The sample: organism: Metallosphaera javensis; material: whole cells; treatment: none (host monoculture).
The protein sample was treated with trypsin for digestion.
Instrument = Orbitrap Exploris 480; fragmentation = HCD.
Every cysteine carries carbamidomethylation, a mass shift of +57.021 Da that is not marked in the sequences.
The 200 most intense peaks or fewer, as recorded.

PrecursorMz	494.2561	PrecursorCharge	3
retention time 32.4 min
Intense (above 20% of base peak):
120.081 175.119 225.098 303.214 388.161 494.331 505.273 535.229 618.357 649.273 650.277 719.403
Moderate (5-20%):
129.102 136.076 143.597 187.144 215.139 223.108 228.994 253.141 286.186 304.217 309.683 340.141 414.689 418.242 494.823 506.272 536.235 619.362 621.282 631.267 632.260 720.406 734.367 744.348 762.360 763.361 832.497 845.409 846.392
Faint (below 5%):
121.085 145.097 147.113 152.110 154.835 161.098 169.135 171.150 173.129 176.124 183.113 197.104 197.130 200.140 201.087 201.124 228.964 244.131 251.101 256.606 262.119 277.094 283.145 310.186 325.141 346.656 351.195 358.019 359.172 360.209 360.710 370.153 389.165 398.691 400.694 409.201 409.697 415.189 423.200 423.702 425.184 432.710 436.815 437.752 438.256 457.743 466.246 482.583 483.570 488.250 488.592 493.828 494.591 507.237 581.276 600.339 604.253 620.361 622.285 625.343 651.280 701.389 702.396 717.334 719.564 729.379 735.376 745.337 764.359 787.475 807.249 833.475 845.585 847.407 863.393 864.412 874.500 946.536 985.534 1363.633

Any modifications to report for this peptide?
No reportable modification.

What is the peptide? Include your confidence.
HSYFNLTISDKR, very strong

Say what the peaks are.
{"120.081": "Imm-F", "121.085": "Imm-F M+1", "136.076": "Imm-Y", "143.597": "y2-NH3^2", "152.110": "y2^2", "173.129": "internal-IS-CO", "175.119": "y1", "176.124": "y1 M+1", "183.113": "internal-IS-H2O", "187.144": "internal-LT-CO", "197.104": "a2", "197.130": "internal-LT-H2O", "201.124": "internal-IS", "215.139": "internal-LT", "223.108": "internal-SY-CO", "225.098": "b2", "244.131": "y4-H2O^2", "251.101": "internal-SY", "253.141": "y4^2", "262.119": "internal-FN", "286.186": "y2-NH3", "303.214": "y2", "304.217": "y2 M+1", "309.683": "y5^2", "310.186": "y5^2 M+1", "325.141": "b5^2", "351.195": "y6-H2O^2", "360.209": "y6^2", "360.710": "y6^2 M+1", "370.153": "b3-H2O", "388.161": "b3", "389.165": "b3 M+1", "418.242": "y3", "423.200": "b7-H2O^2", "425.184": "internal-YFN", "488.250": "parent-H2O^3", "505.273": "y4", "506.272": "y4 M+1", "507.237": "a4", "535.229": "b4", "536.235": "b4 M+1", "600.339": "y5-H2O", "618.357": "y5", "619.362": "y5 M+1", "620.361": "y5 M+2", "621.282": "a5", "622.285": "a5 M+1", "631.267": "b5-H2O", "649.273": "b5", "650.277": "b5 M+1", "651.280": "b5 M+2", "701.389": "y6-H2O", "702.396": "y6-H2O M+1", "719.403": "y6", "720.406": "y6 M+1", "734.367": "a6", "735.376": "a6 M+1", "744.348": "b6-H2O", "745.337": "b6-NH3", "762.360": "b6", "763.361": "b6 M+1", "764.359": "b6 M+2", "832.497": "y7", "946.536": "y8"}